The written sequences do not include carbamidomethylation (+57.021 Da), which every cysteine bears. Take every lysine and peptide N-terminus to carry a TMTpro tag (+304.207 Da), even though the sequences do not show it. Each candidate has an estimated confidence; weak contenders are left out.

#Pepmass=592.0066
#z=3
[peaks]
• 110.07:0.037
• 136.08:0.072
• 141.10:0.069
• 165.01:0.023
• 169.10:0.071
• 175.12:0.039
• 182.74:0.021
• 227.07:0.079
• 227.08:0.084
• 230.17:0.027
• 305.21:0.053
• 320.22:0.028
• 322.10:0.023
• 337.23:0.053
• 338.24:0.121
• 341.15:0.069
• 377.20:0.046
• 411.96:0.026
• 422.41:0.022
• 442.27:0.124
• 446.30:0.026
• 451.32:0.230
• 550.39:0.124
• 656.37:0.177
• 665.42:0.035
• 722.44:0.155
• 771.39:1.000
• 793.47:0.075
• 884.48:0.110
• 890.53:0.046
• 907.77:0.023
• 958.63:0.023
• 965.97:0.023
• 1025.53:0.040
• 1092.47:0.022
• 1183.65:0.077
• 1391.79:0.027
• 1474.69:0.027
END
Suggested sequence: HVDDLPAGDVK 0.99
PTMs: only the fixed ones | Calculated mass: 1772.9918 Da | Mass error: +3.5 ppm | Explained intensity: 73% | Observed mass: 1772.998 Da | Order taken from the database: V2-D3
Ions assigned:
imm. H: 110.07
PA-CO internal: 141.10
PA internal: 169.10
cleaved tag: 305.21
PAGD internal: 341.15
b4-H2O^2+: 377.20
b1: 442.27
y1: 451.32
y2: 550.39
b3: 656.37
y3: 665.42
y4: 722.44
b4: 771.39
y5: 793.47
b5: 884.48
y6: 890.53

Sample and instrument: enzyme=trypsin. Data were collected on Orbitrap Exploris 480. Fragment m/z values are singly charged equivalents where a charge could be assigned, and as recorded otherwise.